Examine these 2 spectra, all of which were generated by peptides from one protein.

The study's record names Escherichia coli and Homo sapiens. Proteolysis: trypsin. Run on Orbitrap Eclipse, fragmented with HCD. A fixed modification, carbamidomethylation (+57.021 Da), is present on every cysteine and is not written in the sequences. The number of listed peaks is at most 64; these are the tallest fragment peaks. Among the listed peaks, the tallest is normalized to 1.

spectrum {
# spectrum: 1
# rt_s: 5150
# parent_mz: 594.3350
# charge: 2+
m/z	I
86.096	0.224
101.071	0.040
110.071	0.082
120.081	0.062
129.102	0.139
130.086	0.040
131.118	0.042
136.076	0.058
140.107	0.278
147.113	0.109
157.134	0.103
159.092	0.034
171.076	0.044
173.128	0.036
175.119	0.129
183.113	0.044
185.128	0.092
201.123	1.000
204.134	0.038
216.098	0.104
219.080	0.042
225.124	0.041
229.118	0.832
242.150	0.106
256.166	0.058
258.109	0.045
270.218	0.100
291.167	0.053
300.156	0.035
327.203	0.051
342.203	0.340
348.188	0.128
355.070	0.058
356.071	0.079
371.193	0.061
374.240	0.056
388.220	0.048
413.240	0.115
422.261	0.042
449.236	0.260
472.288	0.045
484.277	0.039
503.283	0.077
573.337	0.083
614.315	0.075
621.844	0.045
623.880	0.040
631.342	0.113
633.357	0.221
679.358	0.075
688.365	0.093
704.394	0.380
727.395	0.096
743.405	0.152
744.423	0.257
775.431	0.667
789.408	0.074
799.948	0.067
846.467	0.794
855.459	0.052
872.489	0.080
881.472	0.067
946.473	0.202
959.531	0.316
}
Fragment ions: 147.113 is y1, 204.134 is y2, 291.167 is y3, 348.188 is y4, 449.236 is y5, 633.357 is y6, 704.394 is y7, 775.431 is y8, 388.220 is y8 2+, 846.467 is y9, 229.118 is b2, 342.203 is b3, 413.240 is b4, 484.277 is b5, 129.102 is y1-H2O, 130.086 is y1-NH3, 201.123 is a2, 157.134 is internal-LA-CO, 185.128 is internal-LA, 256.166 is internal-AK(+56.03), 327.203 is internal-AAK(+56.03), 86.096 is L/I immonium
Interpretation: DLLAAAK(+56.03)TGSGK
Probability correct: 90%

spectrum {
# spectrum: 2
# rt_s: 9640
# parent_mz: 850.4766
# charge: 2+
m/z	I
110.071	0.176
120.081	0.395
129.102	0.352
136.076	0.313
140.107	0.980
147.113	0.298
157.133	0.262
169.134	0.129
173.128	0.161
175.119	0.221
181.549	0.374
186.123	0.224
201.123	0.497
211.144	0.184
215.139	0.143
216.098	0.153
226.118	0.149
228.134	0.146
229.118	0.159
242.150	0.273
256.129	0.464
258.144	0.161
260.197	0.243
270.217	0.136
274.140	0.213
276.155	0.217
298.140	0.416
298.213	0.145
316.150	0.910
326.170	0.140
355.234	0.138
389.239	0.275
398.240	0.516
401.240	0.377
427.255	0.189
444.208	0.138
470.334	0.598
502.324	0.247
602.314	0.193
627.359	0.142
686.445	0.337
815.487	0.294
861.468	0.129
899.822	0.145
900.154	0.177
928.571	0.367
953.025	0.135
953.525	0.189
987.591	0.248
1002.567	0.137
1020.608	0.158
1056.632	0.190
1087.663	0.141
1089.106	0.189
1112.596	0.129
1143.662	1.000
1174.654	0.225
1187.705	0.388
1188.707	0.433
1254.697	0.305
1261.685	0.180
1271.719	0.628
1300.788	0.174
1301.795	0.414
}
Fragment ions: 147.113 is y1, 276.155 is y2, 389.239 is y3, 502.324 is y4, 686.445 is y5, 815.487 is y6, 928.571 is y7, 1056.632 is y8, 1143.662 is y9, 1271.719 is y10, 201.123 is b2, 316.150 is b3, 129.102 is y1-H2O, 258.144 is y2-H2O, 1254.697 is y10-NH3, 627.359 is y10-H2O 2+, 298.140 is b3-H2O, 173.128 is a2, 427.255 is internal-LEK(+56.03), 444.208 is internal-SDIQ
Interpretation: ISDIQSQLEK(+56.03)LIEK
Probability correct: 90%

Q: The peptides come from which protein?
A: ATP-dependent RNA helicase DDX18 (DDX18, Q9NVP1, Homo sapiens).

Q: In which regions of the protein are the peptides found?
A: DLLAAAKTGSGK (218-229), ISDIQSQLEKLIEK (558-571).

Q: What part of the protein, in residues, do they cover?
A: Out of 670 residues, 26; that is 4%.